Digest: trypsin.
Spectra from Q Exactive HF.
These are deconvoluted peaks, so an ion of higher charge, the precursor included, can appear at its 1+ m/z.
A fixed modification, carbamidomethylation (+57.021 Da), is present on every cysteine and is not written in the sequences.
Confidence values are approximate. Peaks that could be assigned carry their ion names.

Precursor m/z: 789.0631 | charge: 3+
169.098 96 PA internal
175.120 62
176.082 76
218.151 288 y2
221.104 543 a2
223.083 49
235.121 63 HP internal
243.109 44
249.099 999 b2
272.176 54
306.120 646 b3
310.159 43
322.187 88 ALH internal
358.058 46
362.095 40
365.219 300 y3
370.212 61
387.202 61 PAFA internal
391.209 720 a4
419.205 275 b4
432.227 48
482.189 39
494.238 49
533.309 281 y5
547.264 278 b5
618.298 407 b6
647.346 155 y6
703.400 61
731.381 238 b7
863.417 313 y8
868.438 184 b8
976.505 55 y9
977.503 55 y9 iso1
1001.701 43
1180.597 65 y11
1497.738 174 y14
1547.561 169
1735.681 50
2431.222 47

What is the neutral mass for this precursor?
2364.167 Da = 3 × (m/z − 1.00728).

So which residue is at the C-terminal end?
Lysine (K)

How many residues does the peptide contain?
Residue count: 22.

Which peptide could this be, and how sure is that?
(pyro)-QHGIQALHPGYGFLSENPAFAK
Match probability: 0.99

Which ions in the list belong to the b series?
b2, b3, b4, b5, b6, b7 and b8.

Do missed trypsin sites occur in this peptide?
Missed sites: 0.